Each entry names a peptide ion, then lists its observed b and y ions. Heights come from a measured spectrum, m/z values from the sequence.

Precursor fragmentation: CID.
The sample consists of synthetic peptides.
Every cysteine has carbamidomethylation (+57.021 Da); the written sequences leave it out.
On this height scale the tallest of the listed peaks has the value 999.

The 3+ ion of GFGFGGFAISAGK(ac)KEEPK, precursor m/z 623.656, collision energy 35
205.097  60 b2
244.166  10 y2
262.119  40 b3
409.187  40 b4
466.208  20 b5
508.275  10 y9++
564.817  10 y10++
600.335  30 y11++
673.869  30 y12++
702.380  120 y13++
730.891  460 y14++
804.425  220 y15++
813.402  10 b16++
832.936  999 y16++

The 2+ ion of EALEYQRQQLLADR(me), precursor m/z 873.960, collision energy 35
304.162  20 y2
314.171  20 b3
375.199  70 y3
429.246  10 y7++
443.214  20 b4
488.283  70 y4
507.296  20 y8++
509.751  10 b8++
571.325  20 y9++
573.781  30 b9++
601.367  70 y5
606.277  10 b5
630.323  40 b10++
652.857  500 y10++
686.865  20 b11++
717.378  50 y11++
729.425  90 y6
734.336  20 b6
773.920  30 y12++
779.897  20 b13++
809.439  779 y13++
857.484  240 y7
890.437  80 b7
1018.495  70 b8
1146.554  110 b9
1259.638  140 b10
1372.722  120 b11
1443.759  80 b12
1558.786  999 b13

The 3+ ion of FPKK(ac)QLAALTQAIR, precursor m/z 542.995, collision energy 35
175.119  80 y1
244.153  60 y4++
245.128  30 b2
272.168  40 b4++
288.203  210 y2
294.677  70 y5++
336.197  20 b5++
351.219  30 y6++
359.240  300 y3
373.223  50 b3
386.737  30 y7++
392.739  290 b6++
422.256  40 y8++
428.258  609 b7++
463.777  450 b8++
478.798  100 y9++
487.299  609 y4
520.319  999 b9++
570.842  210 b10++
588.346  939 y5
627.880  30 y11++
634.872  290 b11++
670.390  330 b12++
671.388  120 b5
691.928  130 y12++
701.430  559 y6
726.932  230 b13++
740.454  110 y13++
772.468  599 y7
784.472  70 b6
843.505  240 y8
855.509  100 b7
926.546  90 b8
956.589  30 y9
1039.630  40 b9

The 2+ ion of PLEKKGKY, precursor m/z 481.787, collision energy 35
182.081  60 y1
211.144  110 b2
312.197  20 y5++
340.187  70 b3
367.198  40 y3
376.719  10 y6++
391.250  999 b7++
433.261  140 y7++
468.282  120 b4
495.293  40 y4
596.377  50 b5
623.388  120 y5
653.398  40 b6
752.430  280 y6
781.493  40 b7
865.514  40 y7

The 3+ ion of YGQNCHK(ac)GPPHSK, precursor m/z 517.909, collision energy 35
221.092  80 b2
234.145  40 y2
283.158  20 y5++
349.151  50 b3
380.645  20 b6++
396.722  60 y7++
463.194  70 b4
465.698  80 b7++
468.257  40 y4
494.209  30 b8++
542.735  10 b9++
545.267  120 y9++
565.309  70 y5
591.261  10 b10++
602.288  400 y10++
622.331  150 y6
623.224  40 b5
659.791  180 b11++
666.317  220 y11++
694.828  999 y12++
703.307  90 b12++
760.283  30 b6
792.436  30 y7

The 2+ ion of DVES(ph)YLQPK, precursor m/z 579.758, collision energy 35
215.103  160 b2
243.158  40 y4++
244.166  929 y2
324.689  20 y5++
344.145  90 b3
372.224  579 y3
408.189  60 y6++
472.710  420 y7++
485.308  999 y4
511.144  130 b4
522.244  380 y8++
648.372  80 y5
674.207  130 b5
787.291  280 b6
815.370  310 y6
915.350  709 b7
944.412  500 y7
1012.402  50 b8

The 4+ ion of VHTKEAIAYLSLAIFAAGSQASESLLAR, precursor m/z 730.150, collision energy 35
233.642  10 b4++
237.135  10 b2
246.156  210 y2
298.164  10 b5++
344.703  50 y6++
359.240  330 y3
388.219  20 y7++
390.224  30 b7++
405.224  10 b11+++
423.738  20 y8++
425.743  50 b8++
442.919  20 b12+++
466.277  20 b4
472.324  190 y4
487.767  40 y9++
504.292  50 b14+++
507.274  80 b9++
531.283  80 y10++
553.315  170 b15+++
559.356  380 y5
563.816  200 b10++
576.994  320 b16+++
595.320  150 b5
600.673  320 b17+++
607.332  180 b11++
619.680  270 b18+++
630.831  100 y13++
648.691  160 b19+++
663.874  250 b12++
666.357  80 b6
688.399  190 y6
691.377  180 b20+++
699.393  549 b13++
704.365  230 y14++
715.056  320 b21+++
744.067  70 b22+++
755.935  559 b14++
760.907  90 y15++
775.431  539 y7
779.441  80 b7
787.081  180 b23+++
796.426  140 y16++
816.092  130 b24+++
829.469  500 b15++
846.468  410 y8
850.478  120 b8
852.968  120 y17++
853.787  340 b25+++
864.988  579 b16++
891.481  959 b26+++
894.488  50 y26+++
896.484  90 y18++
900.506  999 b17++
915.160  719 b27+++
929.017  400 b18++
940.175  60 y27+++
953.026  40 y19++
972.533  220 b19++
974.527  190 y9
1013.541  50 b9
1034.557  40 y20++
1036.562  180 b20++
1061.559  60 y10
1070.076  20 y21++
1072.081  120 b21++
1115.597  60 b22++
1118.580  110 y11
1126.625  20 b10
1162.136  30 y23++
1180.118  30 b23++
1189.617  30 y12
1213.658  10 b11
1223.634  70 b24++
1260.654  10 y13
1280.176  30 b25++

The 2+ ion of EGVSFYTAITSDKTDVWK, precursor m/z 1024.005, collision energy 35
333.192  90 y2
432.261  110 y3
520.240  20 b5
547.287  50 y4
596.814  20 y10++
632.333  20 y11++
648.335  120 y5
682.856  40 y12++
683.304  60 b6
700.341  20 b13++
764.388  110 y13++
776.430  300 y6
784.351  40 b7
808.378  40 b15++
837.922  320 y14++
855.388  90 b8
857.912  20 b16++
881.438  300 y15++
891.457  150 y7
930.973  80 y16++
950.952  240 b17++
959.483  330 y17++
968.472  140 b9
978.489  410 y8
1069.520  40 b10
1079.537  999 y9
1156.552  10 b11
1192.621  519 y10
1263.658  450 y11
1271.579  80 b12
1364.706  619 y12
1399.674  30 b13
1500.722  40 b14
1527.769  400 y13
1615.749  240 b15
1674.837  70 y14
1714.817  300 b16
1761.869  50 y15
1900.896  60 b17

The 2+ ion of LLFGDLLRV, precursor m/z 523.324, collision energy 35
227.175  310 b2
274.187  90 y2
374.244  80 b3
387.271  120 y3
410.240  320 y7++
431.265  40 b4
464.784  340 b8++
466.782  50 y8++
500.355  150 y4
546.292  30 b5
615.382  100 y5
659.376  50 b6
672.404  270 y6
772.460  50 b7
819.472  999 y7
928.561  20 b8
932.556  20 y8